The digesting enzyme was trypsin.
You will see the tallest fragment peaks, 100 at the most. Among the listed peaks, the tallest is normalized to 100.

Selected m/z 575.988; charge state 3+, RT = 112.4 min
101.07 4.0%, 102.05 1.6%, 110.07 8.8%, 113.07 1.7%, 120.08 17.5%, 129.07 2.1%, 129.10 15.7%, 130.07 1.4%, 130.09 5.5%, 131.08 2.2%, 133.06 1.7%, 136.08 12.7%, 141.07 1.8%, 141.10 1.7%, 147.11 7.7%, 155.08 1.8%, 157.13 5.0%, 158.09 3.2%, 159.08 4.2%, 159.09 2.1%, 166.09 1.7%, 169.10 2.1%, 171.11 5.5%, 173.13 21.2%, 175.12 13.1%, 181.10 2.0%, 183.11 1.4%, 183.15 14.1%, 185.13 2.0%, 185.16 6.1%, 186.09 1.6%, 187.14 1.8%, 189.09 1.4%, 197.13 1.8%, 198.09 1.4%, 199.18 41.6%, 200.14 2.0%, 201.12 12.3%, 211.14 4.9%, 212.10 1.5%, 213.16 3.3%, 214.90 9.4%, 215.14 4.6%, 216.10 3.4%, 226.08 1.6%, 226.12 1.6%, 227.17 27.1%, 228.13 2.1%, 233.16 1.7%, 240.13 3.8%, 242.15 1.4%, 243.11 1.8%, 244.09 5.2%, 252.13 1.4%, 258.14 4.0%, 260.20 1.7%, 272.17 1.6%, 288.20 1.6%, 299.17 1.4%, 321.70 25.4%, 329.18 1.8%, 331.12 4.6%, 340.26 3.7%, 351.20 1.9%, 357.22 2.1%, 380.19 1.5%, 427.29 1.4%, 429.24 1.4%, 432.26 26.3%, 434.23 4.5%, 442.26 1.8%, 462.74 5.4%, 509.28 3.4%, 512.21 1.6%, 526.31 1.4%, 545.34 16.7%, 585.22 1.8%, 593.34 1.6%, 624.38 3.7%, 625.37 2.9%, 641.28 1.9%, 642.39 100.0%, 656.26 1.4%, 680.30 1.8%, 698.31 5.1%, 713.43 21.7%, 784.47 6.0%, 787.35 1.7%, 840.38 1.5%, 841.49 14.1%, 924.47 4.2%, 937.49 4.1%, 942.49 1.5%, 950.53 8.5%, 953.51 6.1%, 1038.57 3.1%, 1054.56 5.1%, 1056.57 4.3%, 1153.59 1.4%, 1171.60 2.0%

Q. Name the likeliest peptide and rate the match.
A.
1) IIISGADGGTGAAPIGSIR [0.99]

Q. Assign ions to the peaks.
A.
* 101.07 = int. GA-CO
* 129.07 = int. GA
* 131.08 = int. GT-CO
* 141.07 = int. GT-H2O
* 141.10 = int. AP-CO
* 158.09 = y1-NH3
* 159.08 = int. GT
* 169.10 = int. AP
* 171.11 = int. IG
* 173.13 = int. IS-CO
* 175.12 = y1
* 183.11 = int. IS-H2O
* 183.15 = int. PI-CO
* 198.09 = int. SGA-H2O
* 199.18 = a2
* 201.12 = int. IS
* 211.14 = int. PI
* 216.10 = int. SGA
* 227.17 = b2
* 240.13 = int. AAP
* 244.09 = int. GAD
* 258.14 = int. ISG
* 288.20 = y2
* 321.70 = y6++
* 329.18 = int. ISGA
* 331.12 = int. SGAD
* 340.26 = b3
* 357.22 = y7++
* 427.29 = b4
* 432.26 = y4
* 545.34 = y5
* 624.38 = y6-H2O
* 625.37 = y6-NH3
* 642.39 = y6
* 713.43 = y7
* 784.47 = y8
* 841.49 = y9
* 924.47 = b11-H2O
* 942.49 = b11
* 1038.57 = y12-H2O
* 1056.57 = y12
* 1153.59 = y13-H2O
* 1171.60 = y13